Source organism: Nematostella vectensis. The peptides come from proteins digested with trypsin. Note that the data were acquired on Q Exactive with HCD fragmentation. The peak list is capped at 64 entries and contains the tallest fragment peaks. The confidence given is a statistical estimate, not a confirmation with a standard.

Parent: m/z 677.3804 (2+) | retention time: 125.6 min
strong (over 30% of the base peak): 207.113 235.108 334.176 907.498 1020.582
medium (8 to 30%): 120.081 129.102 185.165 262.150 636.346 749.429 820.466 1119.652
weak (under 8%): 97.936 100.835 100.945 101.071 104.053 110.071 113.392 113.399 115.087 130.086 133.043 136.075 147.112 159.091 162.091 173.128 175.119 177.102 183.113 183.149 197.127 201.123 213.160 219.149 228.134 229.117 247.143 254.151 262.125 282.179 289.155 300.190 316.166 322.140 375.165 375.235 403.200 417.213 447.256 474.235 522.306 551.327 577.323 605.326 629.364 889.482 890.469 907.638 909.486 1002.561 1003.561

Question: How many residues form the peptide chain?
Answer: Its length is 12 residues.

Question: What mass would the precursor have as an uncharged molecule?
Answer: 1352.746 Da = 2 × (m/z − 1.00728).

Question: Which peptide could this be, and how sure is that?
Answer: SFVLSAINFISR 99%

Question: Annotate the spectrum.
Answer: 120.081 -> Imm-F, 173.128 -> int. LS-CO, 175.119 -> y1, 183.113 -> int. LS-H2O, 185.165 -> int. VL-CO, 201.123 -> int. LS, 207.113 -> a2, 213.160 -> int. VL, 219.149 -> int. FV-CO, 228.134 -> int. IN, 235.108 -> b2, 247.143 -> int. FV, 262.150 -> y2, 282.179 -> int. VLS-H2O, 300.190 -> int. VLS, 316.166 -> b3-H2O, 334.176 -> b3, 375.235 -> y3, 447.256 -> b4, 522.306 -> y4, 551.327 -> y10-H2O++, 605.326 -> b6, 636.346 -> y5, 749.429 -> y6, 820.466 -> y7, 889.482 -> y8-H2O, 890.469 -> y8-NH3, 907.498 -> y8, 1003.561 -> y9-NH3, 1020.582 -> y9, 1119.652 -> y10

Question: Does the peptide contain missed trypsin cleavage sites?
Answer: No missed sites.

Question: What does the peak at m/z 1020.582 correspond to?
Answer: m/z 1020.582: y9, the last 9 residues (LSAINFISR), charge 1+.